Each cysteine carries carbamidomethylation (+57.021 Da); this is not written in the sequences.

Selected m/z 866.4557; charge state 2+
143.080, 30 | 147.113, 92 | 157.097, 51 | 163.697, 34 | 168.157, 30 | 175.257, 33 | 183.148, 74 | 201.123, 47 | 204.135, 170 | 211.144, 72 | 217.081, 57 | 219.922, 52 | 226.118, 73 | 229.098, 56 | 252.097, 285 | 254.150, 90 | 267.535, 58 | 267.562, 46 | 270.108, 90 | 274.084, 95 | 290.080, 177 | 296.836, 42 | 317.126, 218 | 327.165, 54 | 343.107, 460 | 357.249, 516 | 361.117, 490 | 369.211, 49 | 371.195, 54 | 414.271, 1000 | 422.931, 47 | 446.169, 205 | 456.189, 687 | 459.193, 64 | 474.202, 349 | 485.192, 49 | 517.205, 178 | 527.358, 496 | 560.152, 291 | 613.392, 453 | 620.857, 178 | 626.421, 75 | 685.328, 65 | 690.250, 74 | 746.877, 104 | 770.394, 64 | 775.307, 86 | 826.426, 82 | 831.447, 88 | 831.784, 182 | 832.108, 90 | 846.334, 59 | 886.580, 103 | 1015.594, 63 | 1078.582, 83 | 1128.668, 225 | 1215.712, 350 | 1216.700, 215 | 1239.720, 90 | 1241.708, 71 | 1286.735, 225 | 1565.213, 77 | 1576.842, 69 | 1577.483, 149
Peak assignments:
- 147.113: y1 +K
- 204.135: y2 +G
- 414.271: y4 +PL
- 527.358: y5 +L
- 626.421: y6 +V
- 886.580: y8 +FL
- 1128.668: y12
- 1215.712: y13 +S
- 1286.735: y14 +A
- 157.097: b1 +[+43.0058]-I
- 317.126: b2 +C
- 446.169: b3 +E
- 517.205: b4 +A
- 775.307: b8
- 846.334: b9 +A
- 343.107: CEA-H2O internal
- 361.117: CEA internal
Proposed sequence: [+43.0058]-ICEASGGGAFLVLPLGK
ID confidence: confident
Mods: carbamylation on the N-terminus; Calculated monoisotopic mass: 1730.9025 Da; Matched intensity: 44%; Species: Homo sapiens

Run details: Sample from Homo sapiens. Fragmentation type: HCD.